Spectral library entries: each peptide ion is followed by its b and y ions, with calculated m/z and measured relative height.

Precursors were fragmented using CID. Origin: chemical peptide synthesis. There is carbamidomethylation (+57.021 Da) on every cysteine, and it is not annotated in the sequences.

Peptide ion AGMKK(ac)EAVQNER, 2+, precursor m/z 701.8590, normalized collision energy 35
260.106 / 5 b3
304.162 / 3 y2
379.697 / 2 b7²⁺
388.201 / 4 b4
418.204 / 13 y3
508.262 / 1 y8²⁺
546.263 / 42 y4
558.307 / 36 b5
572.309 / 42 y9²⁺
614.803 / 1 b11²⁺
637.830 / 31 y10²⁺
645.331 / 31 y5
666.340 / 54 y11²⁺
687.349 / 27 b6
716.369 / 56 y6
758.387 / 17 b7
845.411 / 88 y7
857.455 / 33 b8
985.514 / 12 b9
1015.517 / 100 y8
1099.556 / 4 b10
1143.612 / 5 y9
1228.599 / 14 b11
1274.652 / 9 y10

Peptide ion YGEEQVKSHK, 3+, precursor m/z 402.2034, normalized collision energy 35
147.113 / 4 y1
221.092 / 11 b2
299.687 / 2 y5²⁺
350.135 / 3 b3
363.716 / 3 y6²⁺
371.204 / 2 y3
428.238 / 7 y7²⁺
479.177 / 1 b4
492.759 / 31 y8²⁺
499.299 / 2 y4
521.270 / 100 y9²⁺
529.749 / 11 b9²⁺

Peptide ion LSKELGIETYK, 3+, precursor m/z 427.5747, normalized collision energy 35
147.113 / 4 y1
201.123 / 6 b2
270.637 / 2 y4²⁺
286.176 / 4 b5²⁺
310.176 / 3 y2
314.687 / 4 b6²⁺
327.179 / 12 y5²⁺
329.218 / 1 b3
355.690 / 5 y6²⁺
371.229 / 13 b7²⁺
411.224 / 21 y3
412.232 / 6 y7²⁺
435.750 / 3 b8²⁺
458.261 / 4 b4
486.274 / 1 b9²⁺
540.266 / 93 y4
567.806 / 1 b10²⁺
571.345 / 7 b5
584.316 / 100 y10²⁺
628.366 / 28 b6
653.350 / 8 y5
710.372 / 10 y6
741.451 / 8 b7
952.499 / 3 y8

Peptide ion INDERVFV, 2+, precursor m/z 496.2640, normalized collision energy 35
228.134 / 26 b2
265.155 / 36 y2
343.161 / 10 b3
364.223 / 8 y3
437.725 / 100 b7²⁺
439.722 / 8 y7²⁺
472.204 / 4 b4
520.324 / 9 y4
628.305 / 10 b5
649.367 / 19 y5
727.373 / 60 b6
764.394 / 94 y6
874.442 / 35 b7
878.437 / 32 y7

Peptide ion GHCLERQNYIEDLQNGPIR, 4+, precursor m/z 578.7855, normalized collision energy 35
175.119 / 2 y1
193.132 / 1 y3²⁺
278.664 / 4 y5²⁺
288.203 / 1 y2
342.693 / 8 y6²⁺
385.256 / 10 y3
386.842 / 1 b9³⁺
399.235 / 3 y7²⁺
424.536 / 3 b10³⁺
442.277 / 23 y4
468.202 / 5 b4
498.227 / 2 b8²⁺
505.893 / 21 b12³⁺
521.270 / 4 y9²⁺
543.588 / 12 b13³⁺
556.320 / 47 y5
572.632 / 1 y14³⁺
586.274 / 5 b14³⁺
624.288 / 7 b15³⁺
636.301 / 19 b10²⁺
643.295 / 6 b16³⁺
684.379 / 11 y6
700.822 / 16 b11²⁺
713.341 / 4 b18³⁺
758.336 / 100 b12²⁺
797.463 / 1 y7
814.878 / 36 b13²⁺
878.907 / 16 b14²⁺
964.439 / 2 b16²⁺

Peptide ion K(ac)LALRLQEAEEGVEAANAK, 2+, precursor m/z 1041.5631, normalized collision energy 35
332.193 / 14 y3
355.234 / 9 b3
403.230 / 20 y4
444.725 / 2 y9²⁺
468.318 / 8 b4
474.267 / 35 y5
533.324 / 4 b9²⁺
597.846 / 14 b10²⁺
603.310 / 31 y6
609.286 / 3 y12²⁺
624.419 / 17 b5
662.367 / 15 b11²⁺
673.315 / 5 y13²⁺
690.878 / 22 b12²⁺
702.378 / 6 y7
729.857 / 3 y14²⁺
737.503 / 17 b6
740.412 / 25 b13²⁺
759.400 / 54 y8
804.933 / 12 b14²⁺
807.908 / 6 y15²⁺
840.452 / 18 b15²⁺
864.450 / 7 y16²⁺
865.562 / 41 b7
875.970 / 7 b16²⁺
888.442 / 31 y9
899.968 / 14 y17²⁺
932.992 / 10 b17²⁺
956.510 / 10 y18²⁺
968.510 / 91 b18²⁺
994.604 / 90 b8
1017.485 / 14 y10
1065.641 / 55 b9
1088.522 / 47 y11
1194.684 / 75 b10
1217.564 / 18 y12
1323.727 / 100 b11
1345.623 / 6 y13
1380.748 / 23 b12
1458.707 / 10 y14
1479.817 / 74 b13
1608.859 / 81 b14
1614.808 / 3 y15
1679.896 / 37 b15
1727.892 / 2 y16
1750.933 / 46 b16
1798.929 / 2 y17
1864.976 / 16 b17
1936.013 / 7 b18

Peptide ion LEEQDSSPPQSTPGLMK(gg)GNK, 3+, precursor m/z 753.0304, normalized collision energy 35
243.134 / 11 b2
318.177 / 4 y3
346.181 / 1 y5²⁺
372.177 / 9 b3
479.761 / 47 y8²⁺
500.235 / 11 b4
530.284 / 10 y9²⁺
560.315 / 6 y4
573.800 / 10 y10²⁺
615.262 / 20 b5
637.830 / 2 y11²⁺
686.356 / 11 y12²⁺
691.356 / 10 y5
702.294 / 13 b6
734.882 / 100 y13²⁺
778.398 / 35 y14²⁺
789.326 / 24 b7
804.440 / 5 y6
821.914 / 53 y15²⁺
861.461 / 9 y7
879.428 / 34 y16²⁺
886.379 / 3 b8
943.457 / 13 y17²⁺
958.514 / 81 y8
970.457 / 4 b17²⁺
983.432 / 2 b9
998.968 / 10 b18²⁺
1007.979 / 25 y18²⁺
1059.562 / 6 y9
1072.500 / 6 y19²⁺
1111.490 / 4 b10
1146.594 / 5 y10
1198.522 / 2 b11
1299.570 / 7 b12
1371.705 / 1 y12
1468.758 / 1 y13

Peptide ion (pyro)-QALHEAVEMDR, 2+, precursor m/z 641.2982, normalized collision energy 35
290.146 / 3 y2
421.186 / 25 y3
433.219 / 48 b4
493.722 / 74 y8²⁺
496.729 / 1 b9²⁺
550.229 / 67 y4
554.242 / 2 b10²⁺
562.262 / 61 b5
633.299 / 38 b6
649.297 / 30 y5
720.334 / 100 y6
732.367 / 34 b7
849.377 / 96 y7
861.410 / 23 b8
986.436 / 5 y8
992.451 / 5 b9
1107.478 / 22 b10

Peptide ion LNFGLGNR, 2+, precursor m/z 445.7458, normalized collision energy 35
228.134 / 45 b2
289.162 / 3 y2
332.182 / 9 y6²⁺
346.183 / 46 y3
375.203 / 23 b3
389.204 / 3 y7²⁺
432.224 / 6 b4
459.267 / 13 y4
516.289 / 49 y5
545.308 / 13 b5
602.330 / 1 b6
663.357 / 100 y6
777.400 / 8 y7

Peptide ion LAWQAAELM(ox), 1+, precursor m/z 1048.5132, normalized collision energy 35
479.217 / 3 y4
499.266 / 3 b4
550.254 / 8 y5
570.303 / 8 b5
641.341 / 16 b6
678.313 / 7 y6
770.383 / 70 b7
864.392 / 23 y7
883.467 / 100 b8

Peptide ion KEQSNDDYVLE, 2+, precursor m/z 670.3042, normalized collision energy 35
261.145 / 31 y2
360.213 / 4 y3
386.203 / 3 b3
473.235 / 1 b4
490.701 / 4 b8²⁺
523.276 / 5 y4
540.236 / 27 b9²⁺
587.278 / 15 b5
596.778 / 80 b10²⁺
638.303 / 5 y5
702.305 / 3 b6
753.330 / 2 y6
817.332 / 5 b7
867.373 / 1 y7
954.405 / 5 y8
980.396 / 20 b8
1079.464 / 100 b9
1082.464 / 2 y9
1192.548 / 22 b10
1211.506 / 4 y10

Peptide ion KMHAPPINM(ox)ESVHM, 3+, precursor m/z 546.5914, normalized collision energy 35
199.104 / 4 b3²⁺
237.112 / 4 y4²⁺
260.143 / 4 b2
283.149 / 9 b5²⁺
287.117 / 15 y2
331.676 / 35 b6²⁺
375.151 / 17 y6²⁺
386.186 / 7 y3
388.218 / 54 b7²⁺
397.202 / 18 b3
432.173 / 54 y7²⁺
445.239 / 50 b8²⁺
468.239 / 61 b4
473.218 / 37 y4
488.715 / 11 y8²⁺
518.757 / 66 b9²⁺
537.241 / 56 y9²⁺
565.292 / 9 b5
583.278 / 21 b10²⁺
585.768 / 100 y10²⁺
602.260 / 36 y5
621.286 / 38 y11²⁺
626.794 / 6 b11²⁺
662.344 / 14 b6
676.328 / 18 b12²⁺
689.816 / 8 y12²⁺
744.858 / 32 b13²⁺
749.296 / 36 y6
755.336 / 26 y13²⁺
775.428 / 45 b7
863.339 / 61 y7
889.471 / 9 b8
976.423 / 4 y8
1073.475 / 4 y9
1170.528 / 3 y10